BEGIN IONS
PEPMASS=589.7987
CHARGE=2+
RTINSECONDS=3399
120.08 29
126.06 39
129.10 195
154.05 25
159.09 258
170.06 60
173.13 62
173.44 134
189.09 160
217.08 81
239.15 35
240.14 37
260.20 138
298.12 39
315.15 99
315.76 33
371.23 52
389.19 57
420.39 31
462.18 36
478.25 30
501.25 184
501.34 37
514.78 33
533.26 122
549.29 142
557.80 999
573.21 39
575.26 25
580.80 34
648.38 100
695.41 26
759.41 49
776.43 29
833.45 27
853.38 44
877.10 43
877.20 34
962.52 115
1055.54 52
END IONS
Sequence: SEWQM(+15.99)IQKL (confidence 99%)
Molecular formula: C52H83N13O16S | Calculated mass: 1177.5801 Da | Precursor error: +2.3 ppm | Explained intensity: 58% | Cleavages seen: 5 of 8 | Organism: Homo sapiens | Measured neutral mass: 1177.583 Da | Order taken from the database: S1-E2, I6-Q7, K8-L9
Fragment ions:
  557.80 parent-64^2
  159.09 Imm-W
  189.09 a2
  260.20 y2
  962.52 y7
  648.38 y5
  217.08 b2
  389.19 int QM(+15.99)I
  371.23 y3-17
  759.41 y6-17
  501.34 y4
  462.18 int WQM(+15.99)
  580.80 parent-18^2
  776.43 y6
  575.26 int WQM(+15.99)I

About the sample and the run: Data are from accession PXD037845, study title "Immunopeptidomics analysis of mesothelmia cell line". Taxon: Homo sapiens. No protease was added before measurement. Spectra were acquired on Orbitrap Fusion.